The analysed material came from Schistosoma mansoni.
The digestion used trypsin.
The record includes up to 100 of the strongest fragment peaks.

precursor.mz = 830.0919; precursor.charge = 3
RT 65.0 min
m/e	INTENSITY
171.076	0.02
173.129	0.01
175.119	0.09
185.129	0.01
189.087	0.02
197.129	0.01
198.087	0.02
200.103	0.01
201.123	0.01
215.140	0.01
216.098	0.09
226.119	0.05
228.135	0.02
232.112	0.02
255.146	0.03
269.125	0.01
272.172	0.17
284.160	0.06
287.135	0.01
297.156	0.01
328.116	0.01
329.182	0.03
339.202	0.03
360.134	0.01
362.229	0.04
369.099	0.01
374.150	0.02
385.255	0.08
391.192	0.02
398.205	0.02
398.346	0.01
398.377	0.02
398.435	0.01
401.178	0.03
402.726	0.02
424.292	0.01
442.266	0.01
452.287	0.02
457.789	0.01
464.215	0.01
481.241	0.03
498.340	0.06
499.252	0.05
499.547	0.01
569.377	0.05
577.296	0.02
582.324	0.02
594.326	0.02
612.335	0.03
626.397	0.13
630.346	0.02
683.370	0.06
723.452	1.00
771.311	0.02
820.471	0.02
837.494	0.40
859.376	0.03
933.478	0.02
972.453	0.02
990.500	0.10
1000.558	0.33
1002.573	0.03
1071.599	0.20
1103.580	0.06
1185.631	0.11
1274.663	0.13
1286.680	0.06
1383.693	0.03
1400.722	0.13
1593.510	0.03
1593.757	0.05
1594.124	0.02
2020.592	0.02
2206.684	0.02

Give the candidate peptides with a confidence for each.
TSLGGTLAQC[Carbamidomethyl]VNTNAYNPGALLPR (99%)

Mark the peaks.
b2-H2O+ 171.076
internal SL-CO 173.129
y1+ 175.119
internal LA 185.129
b2+ 189.087
internal TL-H2O 197.129
internal NT-H2O 198.087
internal AQ 200.103
internal SL 201.123
internal TL 215.140
internal NT 216.098
internal PGA 226.119
internal LGG 228.135
y2-NH3+ 255.146
internal NPG 269.125
y2+ 272.172
b3-H2O+ 284.160
internal TNA 287.135
internal LGGT 329.182
internal PGAL 339.202
internal AQC[Carbamidomethyl] 360.134
y7++ 362.229
internal C[Carbamidomethyl]VN 374.150
y3+ 385.255
b5-H2O+ 398.205
internal NTNA 401.178
internal PGALL 452.287
y4+ 498.340
b6-H2O+ 499.252
y5+ 569.377
b7-H2O+ 612.335
y6+ 626.397
b7+ 630.346
b8-H2O+ 683.370
y7+ 723.452
y8-NH3+ 820.471
y8+ 837.494
b10-NH3+ 972.453
y9+ 1000.558
y10+ 1071.599
y11+ 1185.631
y12+ 1286.680
y13-NH3+ 1383.693
y13+ 1400.722

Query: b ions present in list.
b2 and b7.

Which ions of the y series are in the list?
y1, y2, y3, y4, y5, y6, y7, y8, y9, y10, y11, y12 and y13.

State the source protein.
Taurocyamine kinase (Smp_194770, P16641), residues 70 to 93 (other genes whose proteins hold it: 1).